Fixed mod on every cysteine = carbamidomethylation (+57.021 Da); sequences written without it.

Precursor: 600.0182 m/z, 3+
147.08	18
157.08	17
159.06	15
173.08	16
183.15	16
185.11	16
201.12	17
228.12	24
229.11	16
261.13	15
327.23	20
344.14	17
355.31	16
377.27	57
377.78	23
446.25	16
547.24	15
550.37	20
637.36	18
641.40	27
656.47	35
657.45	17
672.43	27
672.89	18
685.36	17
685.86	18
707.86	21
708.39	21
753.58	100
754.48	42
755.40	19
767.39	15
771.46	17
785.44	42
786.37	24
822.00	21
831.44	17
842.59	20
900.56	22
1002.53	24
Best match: LAGIIDSDIFPPISVIK
Confidence in the match: confident, 99%
Share of listed intensity explained: 49%
Backbone bonds with an ion: 8 of 16
Residues the ladder does not order: L1-A2, G3-I4, I5-D8, P12-I13, S14-I16
Annotation: y(1) at 147.08, a(2) at 157.08, b(2) at 185.11, a(4) at 327.23, b(4) at 355.31, y(7)++ at 377.27, y(4) at 446.25, y(6) at 656.47, y(6) isotope at 657.45, y(7) at 753.58, y(7) isotope at 754.48, b(8)-H2O at 767.39, b(8) at 785.44, b(8) isotope at 786.37, y(8) at 900.56

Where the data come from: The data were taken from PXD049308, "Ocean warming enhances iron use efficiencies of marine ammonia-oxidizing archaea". Sample origin: Nitrosopumilus maritimus SCM1. Mid-exponential cells; proteins extracted by modified bead-beating method, trypsin digested; LC-MS/MS on Dionex nanoLC coupled to Thermo Orbitrap Fusion. Sample details: strain: SCM1; material: whole cells; medium: trace metal clean medium with 1 mM ammonia. Cleavage enzyme: trypsin. MS/MS acquired on Orbitrap Fusion. Fragment tolerance: 0.5 m/z.